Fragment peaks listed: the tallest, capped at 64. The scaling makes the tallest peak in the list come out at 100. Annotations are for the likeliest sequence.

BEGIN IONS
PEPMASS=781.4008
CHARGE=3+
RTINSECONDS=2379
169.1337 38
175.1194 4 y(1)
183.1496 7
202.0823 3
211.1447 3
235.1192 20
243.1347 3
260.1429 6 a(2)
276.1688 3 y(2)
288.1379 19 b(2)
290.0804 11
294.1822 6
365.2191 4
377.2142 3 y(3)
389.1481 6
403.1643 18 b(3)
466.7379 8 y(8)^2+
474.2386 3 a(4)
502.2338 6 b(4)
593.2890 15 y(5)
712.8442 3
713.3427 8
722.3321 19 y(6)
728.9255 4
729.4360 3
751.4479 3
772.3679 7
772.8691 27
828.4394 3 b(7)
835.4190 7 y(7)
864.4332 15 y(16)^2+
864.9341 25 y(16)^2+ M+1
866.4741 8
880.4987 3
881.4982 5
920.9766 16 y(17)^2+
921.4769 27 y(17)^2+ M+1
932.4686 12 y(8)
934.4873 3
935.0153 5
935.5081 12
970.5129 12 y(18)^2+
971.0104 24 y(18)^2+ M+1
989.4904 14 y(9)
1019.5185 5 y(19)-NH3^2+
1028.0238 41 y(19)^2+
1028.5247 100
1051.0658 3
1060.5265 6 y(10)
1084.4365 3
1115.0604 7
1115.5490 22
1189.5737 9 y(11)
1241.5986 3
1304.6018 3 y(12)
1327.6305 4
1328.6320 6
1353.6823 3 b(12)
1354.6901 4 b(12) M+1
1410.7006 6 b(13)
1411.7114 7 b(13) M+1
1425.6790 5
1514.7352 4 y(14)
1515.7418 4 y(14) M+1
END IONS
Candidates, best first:
1. (carb)-IMDVLGRPIDEAGPIESETTR	80%
Observed mass: 2341.181 Da

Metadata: Biological source: Burkholderia sp. H5.7(2011). Cell pellets lysed in SDS buffer with freeze-thaw and bead beating; SDS-PAGE lanes cut into four sections, in-gel trypsin digestion; nanoLC C18 60 min gradient, Q Exactive HF data-dependent MS/MS; three technical replicates. Experimental condition: strain: SRS-46; genome: SAMN08567954; material: cells; treatment: untreated (no uranium); dose: 0 µM uranium; time: 1 day; medium: 4 M medium with 0.04% yeast extract. The proteins underwent trypsin digestion.